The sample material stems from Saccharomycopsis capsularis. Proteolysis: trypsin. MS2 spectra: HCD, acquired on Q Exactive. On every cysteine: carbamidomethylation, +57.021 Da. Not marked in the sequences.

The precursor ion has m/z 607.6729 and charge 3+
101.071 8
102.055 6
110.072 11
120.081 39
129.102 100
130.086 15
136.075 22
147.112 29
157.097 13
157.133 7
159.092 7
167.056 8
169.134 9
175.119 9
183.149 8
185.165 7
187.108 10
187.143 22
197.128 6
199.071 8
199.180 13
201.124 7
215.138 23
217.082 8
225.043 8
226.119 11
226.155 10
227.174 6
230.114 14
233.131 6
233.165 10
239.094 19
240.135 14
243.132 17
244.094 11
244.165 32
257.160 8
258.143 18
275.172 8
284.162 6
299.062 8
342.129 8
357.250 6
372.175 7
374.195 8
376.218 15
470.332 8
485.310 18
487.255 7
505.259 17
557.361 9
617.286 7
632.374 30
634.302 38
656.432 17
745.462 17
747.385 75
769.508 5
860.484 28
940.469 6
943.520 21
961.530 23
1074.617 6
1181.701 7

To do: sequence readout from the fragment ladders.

The precursor m/z of 607.6729 at charge 3+ translates to a neutral mass of 1819.997 Da.

Series: y; read from: C-terminus; start: water plus a proton (19.018):
y1 147.112: +128.094 = K
y2 275.172: +128.060 = Q
y3 376.218: +101.046 = T
y4 505.259: +129.041 = E
y5 634.302: +129.043 = E
y6 747.385: +113.083 = L/I
Difference between MH+ and the last y ion: 1073.62 = an unassigned stretch

The b ions, taken from the N-terminus, build up from a proton (1.007):
b? 485.310: +484.303 = an unassigned stretch
b? 632.374: +147.064 = F
b? 745.462: +113.088 = L/I
b? 860.484: +115.022 = D
b? 961.530: +101.046 = T
b? 1074.617: +113.087 = L/I

From these steps alone: {484.303}FLDTLLEETQK. Mass does not tell L from I, so L stands for either.

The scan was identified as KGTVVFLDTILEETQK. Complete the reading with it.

484.303 Da is KGTVV, whose residues add up to 484.301.
The peptide's calculated mass is 1819.993 Da.

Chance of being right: 0.99
Peak labels: 101.071: Q immonium; 102.055: E immonium; 120.081: F immonium; 129.102: y1-H2O; 130.086: y1-NH3; 147.112: y1; 187.143: int. TI-CO; 197.128: int. TI-H2O; 199.071: int. DT-H2O; 199.180: int. IL-CO; 201.124: int. TV; 215.138: int. TI; 217.082: int. DT; 227.174: int. IL; 230.114: int. TQ; 243.132: int. LE; 257.160: y2-H2O; 258.143: y2-NH3; 275.172: y2; 372.175: int. LEE; 374.195: y6 2+; 376.218: y3; 485.310: b5; 487.255: y4-H2O; 505.259: y4; 632.374: b6; 634.302: y5; 745.462: b7; 747.385: y6; 860.484: b8; 943.520: b9-H2O; 961.530: b9; 1074.617: b10